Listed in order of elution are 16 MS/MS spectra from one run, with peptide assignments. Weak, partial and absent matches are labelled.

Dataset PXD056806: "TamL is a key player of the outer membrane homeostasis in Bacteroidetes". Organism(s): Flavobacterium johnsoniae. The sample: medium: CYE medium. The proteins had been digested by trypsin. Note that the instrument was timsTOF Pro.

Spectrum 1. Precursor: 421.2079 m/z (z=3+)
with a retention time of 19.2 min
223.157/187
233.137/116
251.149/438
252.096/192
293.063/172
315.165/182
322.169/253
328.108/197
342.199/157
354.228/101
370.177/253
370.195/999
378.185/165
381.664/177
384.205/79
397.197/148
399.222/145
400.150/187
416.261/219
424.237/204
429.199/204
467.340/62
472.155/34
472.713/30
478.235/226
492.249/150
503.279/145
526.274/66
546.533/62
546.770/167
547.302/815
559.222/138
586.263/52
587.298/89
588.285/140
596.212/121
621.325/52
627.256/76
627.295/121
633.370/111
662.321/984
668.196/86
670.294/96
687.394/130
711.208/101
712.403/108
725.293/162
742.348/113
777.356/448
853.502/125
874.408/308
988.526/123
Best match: HLHPDDMQIR
Reliability: 0.99
Backbone bonds with an ion: 5 of 9 | Species: Flavobacterium johnsoniae
Assigned peaks:
mz,ion
223.157,a2+
233.137,b2-H2O+
251.149,b2+
370.195,b3-H2O+
416.261,y3+
429.199,y7-NH3++
547.302,y4+
777.356,y6+
874.408,y7+

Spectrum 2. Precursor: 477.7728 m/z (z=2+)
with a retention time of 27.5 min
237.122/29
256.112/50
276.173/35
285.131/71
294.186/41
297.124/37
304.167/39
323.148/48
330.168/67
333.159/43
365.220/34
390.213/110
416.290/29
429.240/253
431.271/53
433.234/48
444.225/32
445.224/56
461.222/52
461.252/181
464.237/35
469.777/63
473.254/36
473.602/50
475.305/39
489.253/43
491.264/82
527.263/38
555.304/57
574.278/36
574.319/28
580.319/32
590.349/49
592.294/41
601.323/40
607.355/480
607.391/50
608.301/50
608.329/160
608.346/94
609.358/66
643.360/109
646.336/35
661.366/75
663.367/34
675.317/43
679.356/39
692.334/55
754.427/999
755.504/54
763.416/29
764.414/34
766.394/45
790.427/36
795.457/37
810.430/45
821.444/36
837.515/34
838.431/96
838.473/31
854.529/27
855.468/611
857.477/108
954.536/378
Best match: VTFKNAFK
Reliability: 0.98
Backbone bonds with an ion: 5 of 7 | Species: Flavobacterium johnsoniae
Assigned peaks:
mz,ion
276.173,y2-H2O+
294.186,y2+
333.159,internal-NAF
365.220,y3+
390.213,internal-FKN
461.252,y4-H2O+
491.264,internal-TFKN
607.355,y5+
643.360,b6-H2O+
661.366,b6+
754.427,y6+
790.427,b7-H2O+
838.431,y7-NH3+
855.468,y7+
954.536,p+

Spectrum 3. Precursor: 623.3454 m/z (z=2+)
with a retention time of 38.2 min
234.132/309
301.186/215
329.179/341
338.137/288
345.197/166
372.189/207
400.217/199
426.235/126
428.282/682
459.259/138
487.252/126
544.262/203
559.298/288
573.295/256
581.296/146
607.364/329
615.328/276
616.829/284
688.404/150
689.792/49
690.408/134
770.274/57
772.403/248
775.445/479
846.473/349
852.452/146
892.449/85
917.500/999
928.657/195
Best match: NLTAAQEKKDK
Reliability: 0.90
Backbone bonds with an ion: 3 of 10 | Species: Flavobacterium johnsoniae
Assigned peaks:
mz,ion
301.186,a3+
329.179,b3+
372.189,internal-TAAQ
400.217,b4+
459.259,y8++
581.296,b6-H2O+
775.445,y6+
846.473,y7+
917.500,y8+

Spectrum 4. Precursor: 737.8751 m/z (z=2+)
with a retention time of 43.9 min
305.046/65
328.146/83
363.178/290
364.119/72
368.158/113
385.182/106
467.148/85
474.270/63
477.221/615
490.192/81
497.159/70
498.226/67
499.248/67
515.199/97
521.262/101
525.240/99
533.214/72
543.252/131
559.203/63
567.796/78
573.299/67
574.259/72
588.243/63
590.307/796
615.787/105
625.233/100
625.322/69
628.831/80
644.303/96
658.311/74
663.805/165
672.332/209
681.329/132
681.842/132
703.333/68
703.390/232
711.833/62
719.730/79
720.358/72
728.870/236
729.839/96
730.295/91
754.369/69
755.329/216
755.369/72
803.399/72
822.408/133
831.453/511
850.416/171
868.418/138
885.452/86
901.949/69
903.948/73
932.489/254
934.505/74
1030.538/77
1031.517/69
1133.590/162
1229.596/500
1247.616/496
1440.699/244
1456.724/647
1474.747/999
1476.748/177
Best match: INGGSNTQLLNGMR
Reliability: 0.99
Backbone bonds with an ion: 9 of 13
Assigned peaks:
mz,ion
363.178,y3+
477.221,y4+
525.240,b6-H2O+
543.252,b6+
590.307,y5+
615.787,y12-NH3++
644.303,b7+
672.332,y13-H2O++
681.329,y13++
703.390,y6+
728.870,p-H2O++
755.329,b8-NH3+
831.453,y7+
868.418,b9-NH3+
885.452,b9+
932.489,y8+
1133.590,y10+
1229.596,y12-H2O+
1247.616,y12+
1474.747,p+

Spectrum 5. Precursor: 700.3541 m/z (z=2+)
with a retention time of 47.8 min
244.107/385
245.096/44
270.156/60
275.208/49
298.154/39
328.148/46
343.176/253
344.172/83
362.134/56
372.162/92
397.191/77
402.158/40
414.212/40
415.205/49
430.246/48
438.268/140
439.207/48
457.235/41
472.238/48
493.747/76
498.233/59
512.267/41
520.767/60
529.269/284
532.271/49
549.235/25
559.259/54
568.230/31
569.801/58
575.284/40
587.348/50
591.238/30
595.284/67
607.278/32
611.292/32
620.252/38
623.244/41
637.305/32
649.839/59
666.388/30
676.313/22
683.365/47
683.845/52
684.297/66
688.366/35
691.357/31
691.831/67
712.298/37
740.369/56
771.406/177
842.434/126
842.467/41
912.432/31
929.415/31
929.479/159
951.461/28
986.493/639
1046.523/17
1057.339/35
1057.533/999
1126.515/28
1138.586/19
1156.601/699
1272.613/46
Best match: GWVAGSAADFYKK
Reliability: 0.99
Backbone bonds with an ion: 8 of 12 | Species: Flavobacterium johnsoniae
Assigned peaks:
mz,ion
244.107,b2+
275.208,y2+
343.176,b3+
414.212,b4+
438.268,y3+
493.747,y9++
529.269,y10++
569.801,y11-H2O++
611.292,b7-H2O+
691.357,p-H2O++
691.831,p-NH3++
771.406,y6+
842.434,y7+
912.432,y8-NH3+
929.479,y8+
986.493,y9+
1057.533,y10+
1138.586,y11-H2O+
1156.601,y11+

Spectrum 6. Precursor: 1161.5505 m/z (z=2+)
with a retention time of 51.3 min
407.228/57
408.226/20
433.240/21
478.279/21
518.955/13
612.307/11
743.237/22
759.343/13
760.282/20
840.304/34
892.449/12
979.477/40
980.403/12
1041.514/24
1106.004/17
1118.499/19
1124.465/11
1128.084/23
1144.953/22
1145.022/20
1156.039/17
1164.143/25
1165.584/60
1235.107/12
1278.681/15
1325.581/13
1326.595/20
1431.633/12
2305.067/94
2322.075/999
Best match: NQNC[Carbamidomethyl]NELGNISVSAQGGTAPYK
Reliability: 0.90
Backbone bonds with an ion: 6 of 21 | Species: Flavobacterium johnsoniae
Assigned peaks:
mz,ion
407.228,y3+
743.237,b6-NH3+
760.282,b6+
892.449,y9+
979.477,y10+
1165.584,y12+
1278.681,y13+
1325.581,b12-H2O+
1326.595,b12-NH3+
2322.075,p+

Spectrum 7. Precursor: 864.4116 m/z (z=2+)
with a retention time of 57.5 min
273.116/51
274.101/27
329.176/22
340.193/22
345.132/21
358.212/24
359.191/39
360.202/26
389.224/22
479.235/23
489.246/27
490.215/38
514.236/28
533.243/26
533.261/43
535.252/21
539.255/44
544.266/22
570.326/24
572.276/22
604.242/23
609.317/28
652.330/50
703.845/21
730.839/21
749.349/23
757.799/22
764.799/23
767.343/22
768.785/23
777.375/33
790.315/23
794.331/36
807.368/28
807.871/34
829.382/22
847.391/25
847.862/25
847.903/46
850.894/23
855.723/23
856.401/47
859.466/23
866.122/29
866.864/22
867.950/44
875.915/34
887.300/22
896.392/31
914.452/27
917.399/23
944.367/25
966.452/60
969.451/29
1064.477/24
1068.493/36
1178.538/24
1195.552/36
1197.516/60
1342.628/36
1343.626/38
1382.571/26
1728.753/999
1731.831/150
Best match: TNGIFQTQADIDNYK
Reliability: 0.90
Backbone bonds with an ion: 7 of 14 | Species: Flavobacterium johnsoniae
Assigned peaks:
mz,ion
273.116,b3+
533.261,b5+
539.255,y4+
652.330,y5+
749.349,y6-H2O+
767.343,y6+
966.452,y8+
1178.538,y10-NH3+
1195.552,y10+
1342.628,y11+
1343.626,y11+ isotope

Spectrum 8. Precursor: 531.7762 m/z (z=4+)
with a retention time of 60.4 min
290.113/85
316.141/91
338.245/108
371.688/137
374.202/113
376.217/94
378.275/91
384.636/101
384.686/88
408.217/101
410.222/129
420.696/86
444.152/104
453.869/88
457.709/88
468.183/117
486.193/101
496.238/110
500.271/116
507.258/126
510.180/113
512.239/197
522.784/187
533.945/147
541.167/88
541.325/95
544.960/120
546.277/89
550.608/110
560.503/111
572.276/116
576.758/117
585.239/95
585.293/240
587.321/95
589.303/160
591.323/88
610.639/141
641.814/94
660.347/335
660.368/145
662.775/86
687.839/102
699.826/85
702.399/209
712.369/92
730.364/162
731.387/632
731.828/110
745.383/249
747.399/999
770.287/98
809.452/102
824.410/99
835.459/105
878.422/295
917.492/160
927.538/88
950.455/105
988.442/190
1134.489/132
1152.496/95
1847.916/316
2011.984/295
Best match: LYSILHDYDSGISEVEKR
Reliability: 0.90
Backbone bonds with an ion: 7 of 17 | Species: Flavobacterium johnsoniae
Assigned peaks:
mz,ion
374.202,y6++
512.239,y13+++
641.814,y11++
660.368,y5+
730.364,y6-NH3+
747.399,y6+
824.410,y14++
917.492,y8+
1847.916,y16+

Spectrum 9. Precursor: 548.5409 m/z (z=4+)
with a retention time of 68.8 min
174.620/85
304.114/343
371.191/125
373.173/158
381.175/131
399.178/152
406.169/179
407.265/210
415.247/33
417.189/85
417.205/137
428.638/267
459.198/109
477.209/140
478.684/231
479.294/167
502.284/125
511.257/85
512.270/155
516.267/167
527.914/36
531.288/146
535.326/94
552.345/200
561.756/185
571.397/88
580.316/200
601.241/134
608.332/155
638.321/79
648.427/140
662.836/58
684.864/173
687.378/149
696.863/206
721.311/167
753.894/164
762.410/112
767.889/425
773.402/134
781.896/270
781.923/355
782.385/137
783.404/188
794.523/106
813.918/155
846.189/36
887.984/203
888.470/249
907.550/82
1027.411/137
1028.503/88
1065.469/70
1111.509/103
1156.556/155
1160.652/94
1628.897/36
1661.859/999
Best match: STDLIVGNSFDHKEIQLFK
Reliability: 0.90
Backbone bonds with an ion: 6 of 18 | Species: Flavobacterium johnsoniae
Assigned peaks:
mz,ion
304.114,b3+
371.191,internal-EIQ
406.169,internal-GNSF
407.265,y3+
417.205,b4+
512.270,b5-H2O+
535.326,y4+
687.378,y11-H2O++
773.402,y13-NH3++
781.896,y13++
783.404,b8-NH3+
887.984,y15++
1661.859,y14+

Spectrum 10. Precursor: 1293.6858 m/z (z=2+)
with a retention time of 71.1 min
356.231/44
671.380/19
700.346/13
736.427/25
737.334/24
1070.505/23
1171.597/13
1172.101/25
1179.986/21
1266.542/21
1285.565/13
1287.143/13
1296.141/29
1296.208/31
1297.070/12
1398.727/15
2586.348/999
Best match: KVQLSDSVFAIEPNNHAVYLDVK
Reliability: 0.60
Assigned peaks:
mz,ion
356.231,b3+
671.380,b6+
736.427,y6+
1171.597,y21-NH3++
1172.101,y21-NH3++ isotope
1398.727,y12+
2586.348,p+

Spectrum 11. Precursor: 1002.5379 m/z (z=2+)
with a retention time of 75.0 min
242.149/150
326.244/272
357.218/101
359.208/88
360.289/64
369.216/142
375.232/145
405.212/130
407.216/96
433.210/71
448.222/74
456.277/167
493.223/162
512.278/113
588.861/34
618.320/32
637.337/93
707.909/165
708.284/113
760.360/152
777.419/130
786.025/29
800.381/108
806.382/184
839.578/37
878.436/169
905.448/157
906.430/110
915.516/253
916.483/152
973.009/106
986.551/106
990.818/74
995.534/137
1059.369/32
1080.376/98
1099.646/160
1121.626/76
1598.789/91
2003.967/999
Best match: YSEIGNLQLAEAQVIIDK
Reliability: 0.60
Assigned peaks:
mz,ion
357.218,y3-H2O+
493.223,b4+
760.360,b7-NH3+
905.448,b8+
915.516,y8+
986.551,y9+
1099.646,y10+

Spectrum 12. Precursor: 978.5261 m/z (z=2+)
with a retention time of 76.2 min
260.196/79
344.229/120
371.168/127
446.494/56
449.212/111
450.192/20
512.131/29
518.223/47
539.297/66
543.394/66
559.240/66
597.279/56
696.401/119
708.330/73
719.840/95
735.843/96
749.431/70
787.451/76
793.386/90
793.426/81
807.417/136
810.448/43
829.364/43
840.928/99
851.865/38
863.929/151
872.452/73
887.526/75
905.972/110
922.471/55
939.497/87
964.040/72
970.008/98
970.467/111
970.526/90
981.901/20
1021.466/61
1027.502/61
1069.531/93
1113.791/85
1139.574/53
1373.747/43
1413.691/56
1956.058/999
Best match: VLNQQLNEMVEDGILIK
Reliability: 0.99
Backbone bonds with an ion: 8 of 16 | Species: Flavobacterium johnsoniae
Assigned peaks:
mz,ion
260.196,y2+
371.168,internal-NQQ
543.394,y5+
696.401,b6+
787.451,y7+
793.426,b7-NH3+
810.448,b7+
863.929,y15-NH3++
872.452,y15++
922.471,b8-NH3+
939.497,b8+
970.008,p-NH3++
1373.747,y12+
1413.691,b12+
1956.058,p+

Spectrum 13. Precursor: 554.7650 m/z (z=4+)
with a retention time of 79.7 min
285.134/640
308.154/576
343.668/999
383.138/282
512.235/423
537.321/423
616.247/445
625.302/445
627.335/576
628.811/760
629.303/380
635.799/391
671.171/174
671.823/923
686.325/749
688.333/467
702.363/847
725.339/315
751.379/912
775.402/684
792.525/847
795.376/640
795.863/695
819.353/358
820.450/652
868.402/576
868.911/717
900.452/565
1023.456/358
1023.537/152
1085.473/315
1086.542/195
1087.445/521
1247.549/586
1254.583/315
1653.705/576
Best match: LGYFFSDHYSVTIGVDHMK
Reliability: 0.90
Backbone bonds with an ion: 7 of 18 | Species: Flavobacterium johnsoniae
Assigned peaks:
mz,ion
343.668,y6++
512.235,y17++++
625.302,y11++
629.303,y5+
686.325,y6+
868.402,y15++
868.911,y15++ isotope
900.452,y8+
1023.456,y17++
1086.542,y10+

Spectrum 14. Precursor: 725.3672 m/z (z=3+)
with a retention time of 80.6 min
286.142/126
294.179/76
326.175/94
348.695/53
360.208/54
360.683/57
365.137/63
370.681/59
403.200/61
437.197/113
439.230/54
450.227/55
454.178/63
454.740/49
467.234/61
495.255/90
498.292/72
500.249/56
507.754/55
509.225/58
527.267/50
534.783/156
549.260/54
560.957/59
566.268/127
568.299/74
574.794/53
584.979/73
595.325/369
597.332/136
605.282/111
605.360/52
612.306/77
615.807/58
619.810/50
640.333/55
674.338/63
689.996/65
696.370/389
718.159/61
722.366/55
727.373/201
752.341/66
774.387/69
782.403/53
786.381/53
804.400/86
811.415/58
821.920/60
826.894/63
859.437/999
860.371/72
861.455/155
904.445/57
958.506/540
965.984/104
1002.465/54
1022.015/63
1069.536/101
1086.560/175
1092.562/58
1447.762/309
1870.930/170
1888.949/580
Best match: GVEPDLLSNYQVYTGMIFK
Reliability: 0.99
Backbone bonds with an ion: 9 of 18
Assigned peaks:
mz,ion
286.142,b3+
294.179,y2+
348.695,y6++
403.200,internal-TGMI
534.783,y9-H2O++
595.325,y5+
640.333,internal-PDLLSN
696.370,y6+
782.403,y13++
811.415,b8+
859.437,y7+
958.506,y8+
1069.536,y9-NH3+
1086.560,y9+
1870.930,y16-H2O+
1888.949,y16+

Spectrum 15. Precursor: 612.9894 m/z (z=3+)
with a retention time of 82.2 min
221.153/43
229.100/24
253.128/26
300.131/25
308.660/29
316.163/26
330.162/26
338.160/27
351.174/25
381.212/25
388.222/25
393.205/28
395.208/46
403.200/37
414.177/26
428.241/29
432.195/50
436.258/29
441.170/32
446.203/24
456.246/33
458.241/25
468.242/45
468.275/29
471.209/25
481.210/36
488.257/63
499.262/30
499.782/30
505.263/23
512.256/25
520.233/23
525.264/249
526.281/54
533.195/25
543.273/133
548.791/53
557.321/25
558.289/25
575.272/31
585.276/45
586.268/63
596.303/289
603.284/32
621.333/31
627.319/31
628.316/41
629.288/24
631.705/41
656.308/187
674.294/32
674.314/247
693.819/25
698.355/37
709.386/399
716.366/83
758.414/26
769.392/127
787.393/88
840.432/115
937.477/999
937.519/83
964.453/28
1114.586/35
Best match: AATIDMAIIPMLAGSSFK
Reliability: 0.99
Backbone bonds with an ion: 10 of 17 | Species: Flavobacterium johnsoniae
Assigned peaks:
mz,ion
229.100,internal-PM
330.162,internal-TID
381.212,y3+
468.242,y4+
525.264,y5+
585.276,b6-H2O+
596.303,y6+
603.284,b6+
656.308,b7-H2O+
674.314,b7+
709.386,y7+
769.392,b8-H2O+
787.393,b8+
840.432,y8+
937.477,y9+

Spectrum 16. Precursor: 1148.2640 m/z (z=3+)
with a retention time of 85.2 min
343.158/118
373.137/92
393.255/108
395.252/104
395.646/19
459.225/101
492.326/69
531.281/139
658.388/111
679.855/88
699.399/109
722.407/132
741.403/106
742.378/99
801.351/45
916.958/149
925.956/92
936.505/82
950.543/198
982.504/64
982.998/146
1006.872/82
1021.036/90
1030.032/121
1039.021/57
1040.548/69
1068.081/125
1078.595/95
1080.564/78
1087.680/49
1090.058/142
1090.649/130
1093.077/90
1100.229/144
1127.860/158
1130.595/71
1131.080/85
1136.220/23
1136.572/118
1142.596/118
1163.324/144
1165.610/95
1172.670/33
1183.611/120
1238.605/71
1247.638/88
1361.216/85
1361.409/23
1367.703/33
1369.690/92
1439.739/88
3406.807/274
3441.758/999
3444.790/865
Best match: EKSITVSSANEIVENFTLITTSENLTEVFVK
Reliability: 0.90
Backbone bonds with an ion: 9 of 30 | Species: Flavobacterium johnsoniae
Assigned peaks:
mz,ion
393.255,y3+
492.326,y4+
531.281,y9-NH3++
658.388,b6+
679.855,b13++
722.407,y6+
916.958,b17-NH3++
1030.032,b19-NH3++
1078.595,y9+
1080.564,b20-NH3++
1130.595,b21-H2O++
1131.080,b21-NH3++
1142.596,p-NH3+++
1165.610,y10+
1238.605,b23-H2O++
1247.638,b23++
1361.216,b25++
1367.703,y12+